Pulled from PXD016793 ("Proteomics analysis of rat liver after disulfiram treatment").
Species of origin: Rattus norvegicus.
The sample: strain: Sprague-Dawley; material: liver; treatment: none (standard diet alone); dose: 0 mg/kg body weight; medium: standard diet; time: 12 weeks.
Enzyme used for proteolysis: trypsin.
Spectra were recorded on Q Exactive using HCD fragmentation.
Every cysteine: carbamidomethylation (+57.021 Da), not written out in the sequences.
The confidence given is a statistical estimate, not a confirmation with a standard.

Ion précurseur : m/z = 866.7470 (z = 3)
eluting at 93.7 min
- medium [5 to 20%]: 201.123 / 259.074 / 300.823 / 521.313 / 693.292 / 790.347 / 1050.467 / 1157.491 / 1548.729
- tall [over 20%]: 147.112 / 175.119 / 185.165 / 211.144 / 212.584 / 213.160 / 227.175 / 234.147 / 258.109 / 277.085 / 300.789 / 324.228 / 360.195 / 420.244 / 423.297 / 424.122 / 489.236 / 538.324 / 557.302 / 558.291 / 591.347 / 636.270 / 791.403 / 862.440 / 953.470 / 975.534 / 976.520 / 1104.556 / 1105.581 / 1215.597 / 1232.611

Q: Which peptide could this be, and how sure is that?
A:
1) VLM(ox)EM(ox)GPPYSTQQELASFHSVSK, very high, 99%

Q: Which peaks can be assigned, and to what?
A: 147.112 -> y1 | 185.165 -> a2 | 213.160 -> b2 | 234.147 -> y2 | 258.109 -> int(QE) | 259.074 -> int(M(ox)E-18) | 277.085 -> int(M(ox)E) | 360.195 -> b3 | 420.244 -> y4 | 424.122 -> int(M(ox)EM(ox)) | 489.236 -> b4 | 557.302 -> y5 | 636.270 -> b5 | 693.292 -> b6 | 790.347 -> b7 | 791.403 -> y7 | 862.440 -> y8 | 953.470 -> y17(2+) | 975.534 -> y9 | 1050.467 -> b9 | 1104.556 -> y10 | 1215.597 -> y11-17 | 1232.611 -> y11

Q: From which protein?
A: Alanine aminotransferase 1 (Gpt, P25409), residues 292 to 314.

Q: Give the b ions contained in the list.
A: b2, b3, b4, b5, b6, b7 and b9.

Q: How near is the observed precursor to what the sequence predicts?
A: The error is +1.9 ppm, given a calculated m/z of 866.7453.